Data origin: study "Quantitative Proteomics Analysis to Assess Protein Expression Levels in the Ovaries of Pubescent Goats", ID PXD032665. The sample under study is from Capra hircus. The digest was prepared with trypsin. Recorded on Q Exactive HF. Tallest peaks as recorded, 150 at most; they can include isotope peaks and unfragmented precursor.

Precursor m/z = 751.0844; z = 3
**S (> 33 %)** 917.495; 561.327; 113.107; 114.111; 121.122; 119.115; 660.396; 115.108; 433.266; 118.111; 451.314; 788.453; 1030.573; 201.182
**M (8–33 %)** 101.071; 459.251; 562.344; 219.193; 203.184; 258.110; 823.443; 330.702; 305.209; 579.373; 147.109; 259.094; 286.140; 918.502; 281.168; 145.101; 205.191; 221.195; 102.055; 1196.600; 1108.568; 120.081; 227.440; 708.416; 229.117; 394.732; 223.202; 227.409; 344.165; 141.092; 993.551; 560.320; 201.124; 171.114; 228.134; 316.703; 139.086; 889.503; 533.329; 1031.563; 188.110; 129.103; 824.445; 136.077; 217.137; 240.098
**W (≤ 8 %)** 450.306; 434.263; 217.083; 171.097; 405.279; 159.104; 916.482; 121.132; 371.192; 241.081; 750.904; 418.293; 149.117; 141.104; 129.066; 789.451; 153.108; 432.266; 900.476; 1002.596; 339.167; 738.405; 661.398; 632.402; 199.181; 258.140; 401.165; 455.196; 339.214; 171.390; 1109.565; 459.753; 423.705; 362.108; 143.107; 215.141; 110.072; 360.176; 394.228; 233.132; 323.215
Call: (itraq8)-QQVQELLDGLDEQK(itraq8), confident
Modifications: an iTRAQ 8-plex tag on the N-terminus and an iTRAQ 8-plex tag on K14 | Monoisotopic mass: 2250.2317 Da | Precursor error: -0.1 ppm | Share of listed intensity explained: 64% | Cleavages seen: 12 of 13 | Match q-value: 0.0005 | Order taken from the database: G9-L10
Fragment matches: b5 (917.495) | b2 (561.327) | tag reporter (113.107) | tag reporter (114.111) | tag reporter (121.122) | tag reporter (119.115) | b3 (660.396) | tag reporter (115.108) | b1 (433.266) | tag reporter (118.111) | y1 (451.314) | b4 (788.453) | b6 (1030.573) | immonium Q (101.071) | y2-NH3 (562.344) | y4 (823.443) | intact tag (305.209) | y2 (579.373) | int LDG (286.140) | b5 13C (918.502) | immonium E (102.055) | y7 (1108.568) | y3 (708.416) | int LD (229.117) | y6 (993.551) | int LD-CO (201.124) | int QV (228.134) | a5 (889.503) | a2 (533.329) | y4 13C (824.445) | a1 (405.279) | int QEL (371.192) | b4 13C (789.451) | b5-NH3 (900.476) | b3 13C (661.398) | a3 (632.402) | int DGLD (401.165) | y7 13C (1109.565)